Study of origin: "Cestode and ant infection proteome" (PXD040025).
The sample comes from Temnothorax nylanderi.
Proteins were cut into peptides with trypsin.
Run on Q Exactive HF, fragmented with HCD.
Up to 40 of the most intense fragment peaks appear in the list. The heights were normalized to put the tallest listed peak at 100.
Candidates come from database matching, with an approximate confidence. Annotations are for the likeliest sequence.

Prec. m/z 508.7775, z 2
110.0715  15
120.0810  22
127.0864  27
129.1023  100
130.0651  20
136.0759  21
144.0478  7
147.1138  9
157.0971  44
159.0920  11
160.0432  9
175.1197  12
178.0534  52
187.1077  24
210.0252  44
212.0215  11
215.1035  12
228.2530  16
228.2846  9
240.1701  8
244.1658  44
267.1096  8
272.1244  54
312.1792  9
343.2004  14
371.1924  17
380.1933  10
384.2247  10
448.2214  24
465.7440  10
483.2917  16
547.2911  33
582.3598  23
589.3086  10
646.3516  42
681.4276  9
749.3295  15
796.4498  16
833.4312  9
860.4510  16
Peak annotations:
129.1023 → a(2)
272.1244 → b(3)
157.0971 → b(2)
244.1658 → y(2)
547.2911 → y(5)
448.2214 → y(4)
187.1077 → internal VD-28
582.3598 → y(6)-64
371.1924 → b(4)
483.2917 → y(5)-64
860.4510 → y(8)
343.2004 → a(4)
215.1035 → internal VD
384.2247 → y(4)-64
147.1138 → y(1)
681.4276 → y(7)-64
Peptide call: GVDVVVGM[Oxidation]PK - 99%
Modified residues: oxidation on M8
Theoretical neutral mass: 1015.5372 Da
Precursor mass error: +3.2 ppm
Cleavages seen: 7 of 9
Observed mass: 1015.540 Da